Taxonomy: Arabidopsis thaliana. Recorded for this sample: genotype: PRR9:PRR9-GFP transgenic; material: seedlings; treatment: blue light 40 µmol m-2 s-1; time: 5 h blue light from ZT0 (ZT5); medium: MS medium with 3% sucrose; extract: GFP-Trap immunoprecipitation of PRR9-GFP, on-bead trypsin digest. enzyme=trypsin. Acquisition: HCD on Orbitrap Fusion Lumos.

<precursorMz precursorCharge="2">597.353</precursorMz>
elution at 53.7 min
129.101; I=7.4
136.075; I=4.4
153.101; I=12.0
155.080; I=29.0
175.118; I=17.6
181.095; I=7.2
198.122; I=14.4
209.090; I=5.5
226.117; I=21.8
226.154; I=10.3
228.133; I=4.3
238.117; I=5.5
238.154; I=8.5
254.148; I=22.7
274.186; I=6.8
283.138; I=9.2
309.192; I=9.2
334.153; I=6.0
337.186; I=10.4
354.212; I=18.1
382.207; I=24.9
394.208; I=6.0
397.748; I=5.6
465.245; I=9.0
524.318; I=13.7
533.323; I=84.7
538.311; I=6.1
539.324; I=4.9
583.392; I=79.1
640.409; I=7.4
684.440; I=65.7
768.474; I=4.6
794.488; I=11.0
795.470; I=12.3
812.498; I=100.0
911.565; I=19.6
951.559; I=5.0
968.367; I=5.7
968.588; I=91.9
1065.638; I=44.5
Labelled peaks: 175.118: y1; 274.186: y2; 583.392: y5; 684.440: y6; 812.498: y7; 911.565: y8; 968.588: y9; 1065.638: y10; 533.323: y10++; 226.117: b2; 283.138: b3; 382.207: b4; 794.488: y7-H2O; 795.470: y7-NH3; 397.748: y7-H2O++; 951.559: y9-NH3; 524.318: y10-H2O++; 198.122: a2; 354.212: a4; 155.080: int. PG; 228.133: int. VQ; 254.148: int. PGV
Rank 1: [Carbamidomethyl]-APGVQTPVIVR
Conf.: likely, 80%
Alternative assignments: none
Precursor neutral mass: 1192.691 Da